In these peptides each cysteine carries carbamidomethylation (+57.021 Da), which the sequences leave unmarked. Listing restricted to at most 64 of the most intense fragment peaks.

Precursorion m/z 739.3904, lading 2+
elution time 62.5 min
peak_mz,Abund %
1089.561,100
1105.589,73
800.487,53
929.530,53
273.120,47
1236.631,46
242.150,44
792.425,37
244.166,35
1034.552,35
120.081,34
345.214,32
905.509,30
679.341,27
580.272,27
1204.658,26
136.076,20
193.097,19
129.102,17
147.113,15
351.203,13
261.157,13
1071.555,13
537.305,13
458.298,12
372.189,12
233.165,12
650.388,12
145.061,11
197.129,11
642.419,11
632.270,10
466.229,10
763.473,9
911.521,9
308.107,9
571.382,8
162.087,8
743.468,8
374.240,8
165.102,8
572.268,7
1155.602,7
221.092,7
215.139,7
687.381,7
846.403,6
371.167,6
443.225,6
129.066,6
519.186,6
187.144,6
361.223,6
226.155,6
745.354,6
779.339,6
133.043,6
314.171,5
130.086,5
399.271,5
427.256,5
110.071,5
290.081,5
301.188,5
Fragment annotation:
120.081  immonium F
129.066  b2
129.102  y1-H2O
130.086  y1-NH3
133.043  immonium C(cam)
147.113  y1
187.144  int(IT-CO)
197.129  int(IT-H2O)
215.139  int(IT)
226.155  y2-H2O
242.150  b3
244.166  y2
290.081  int(CE)
308.107  int(FC)
345.214  y3
458.298  y4
571.382  y5
642.419  y6
743.468  y7
800.487  y8
911.521  y9-H2O
929.530  y9
1071.555  y10-H2O
1089.561  y10
1236.631  y11
Peptide candidates:
1) GALFCEGTAIITPK [high]
Modifications: only the fixed ones | Calculated mass: 1476.7647 Da | Precursor mass error: +1.1 ppm | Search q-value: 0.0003 | Order not shown by the fragments: G1-A2

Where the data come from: Enzymatic digestion was performed using trypsin. Instrument | Orbitrap Exploris 480.